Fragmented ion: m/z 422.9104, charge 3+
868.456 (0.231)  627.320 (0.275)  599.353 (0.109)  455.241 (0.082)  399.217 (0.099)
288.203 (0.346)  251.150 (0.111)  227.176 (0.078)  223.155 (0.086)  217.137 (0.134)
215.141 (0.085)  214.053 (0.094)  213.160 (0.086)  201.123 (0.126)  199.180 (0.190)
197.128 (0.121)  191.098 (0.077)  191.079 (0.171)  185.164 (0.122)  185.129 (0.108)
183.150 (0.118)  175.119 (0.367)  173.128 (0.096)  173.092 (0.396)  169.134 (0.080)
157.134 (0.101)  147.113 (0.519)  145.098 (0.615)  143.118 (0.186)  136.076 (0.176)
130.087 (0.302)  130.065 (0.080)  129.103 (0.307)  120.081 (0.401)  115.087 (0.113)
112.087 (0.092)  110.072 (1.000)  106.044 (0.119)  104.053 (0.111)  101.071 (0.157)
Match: TALLAAVSHDLR (0.99)
Formula: C55H95N17O17 | Precursor mass error: +0.1 ppm | Matched intensity: 48% | Bond coverage: 6 of 11 | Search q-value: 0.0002 | Organism: Streptomyces rimosus | Neutral mass: 1265.709 Da | Residues whose order the peaks leave open: T1-A2, A6-V7, S8-D10
Peak assignments:
ion	m/z
immonium H	110.07
immonium R-NH3	112.09
a(2)	145.10
int. AL-CO	157.13
b(2)	173.09
y(1)	175.12
int. AL	185.13
int. LL-CO	199.18
int. LL	227.18
y(2)	288.20
y(7) 2+	399.22
y(5)	627.32
y(8)	868.46

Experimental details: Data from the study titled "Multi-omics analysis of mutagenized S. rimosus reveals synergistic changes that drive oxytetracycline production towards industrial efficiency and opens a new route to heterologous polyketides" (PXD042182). Organism(s): Streptomyces rimosus subsp. rimosus. Experimental condition: material: cells. Proteins were proteolysed with trypsin. Instrument of acquisition: Q Exactive HF. Fragment m/z values are singly charged equivalents where a charge could be assigned, and as recorded otherwise.